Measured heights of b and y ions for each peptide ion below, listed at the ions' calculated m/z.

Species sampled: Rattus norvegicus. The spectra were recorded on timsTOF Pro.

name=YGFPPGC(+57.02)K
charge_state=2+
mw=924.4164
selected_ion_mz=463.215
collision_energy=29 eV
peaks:
221.092,97 = b2
307.143,100 = y2
461.218,36 = y4
558.270,91 = y5
705.339,73 = y6
762.360,86 = y7